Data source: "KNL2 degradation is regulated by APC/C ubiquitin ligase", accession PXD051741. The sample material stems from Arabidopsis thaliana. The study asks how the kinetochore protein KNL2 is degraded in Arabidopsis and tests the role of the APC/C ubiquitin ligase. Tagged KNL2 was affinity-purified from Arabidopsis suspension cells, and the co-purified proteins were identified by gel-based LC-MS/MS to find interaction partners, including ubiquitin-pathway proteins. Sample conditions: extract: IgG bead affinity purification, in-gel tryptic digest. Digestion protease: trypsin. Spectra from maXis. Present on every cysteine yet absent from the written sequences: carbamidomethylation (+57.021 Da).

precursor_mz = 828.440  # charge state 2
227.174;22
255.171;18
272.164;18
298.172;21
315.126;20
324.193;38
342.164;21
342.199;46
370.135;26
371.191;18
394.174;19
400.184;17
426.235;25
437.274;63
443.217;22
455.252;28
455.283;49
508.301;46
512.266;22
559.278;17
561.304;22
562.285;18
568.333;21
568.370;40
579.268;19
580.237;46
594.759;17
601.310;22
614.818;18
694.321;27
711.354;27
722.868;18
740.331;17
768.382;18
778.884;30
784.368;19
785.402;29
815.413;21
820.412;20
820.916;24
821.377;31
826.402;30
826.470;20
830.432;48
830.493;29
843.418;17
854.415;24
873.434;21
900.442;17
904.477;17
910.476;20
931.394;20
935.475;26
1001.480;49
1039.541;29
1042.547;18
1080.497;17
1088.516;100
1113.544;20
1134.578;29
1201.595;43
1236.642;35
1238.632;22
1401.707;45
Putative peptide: [+42.0106]-IVSLLSESYNPHVR (90%)
Modified residues: acetylation on the N-terminus
Elemental formula: C74H118N20O23
Calculated monoisotopic mass: 1654.8679 Da
Intensity explained: 37%
Bond coverage: 7 of 13
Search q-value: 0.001
Measured neutral mass: 1654.865 Da
Order not shown by the fragments: I1-V2, E7-S8, Y9-N10, P11-R14
Assigned peaks:
227.174,a2
255.171,b2
324.193,b3-H2O
342.199,b3
437.274,b4-H2O
455.283,b4
508.301,y4
568.370,b5
601.310,y10^2
768.382,y6-NH3
785.402,y6
854.415,y7-H2O
1001.480,y8
1088.516,y9
1201.595,y10
1401.707,y12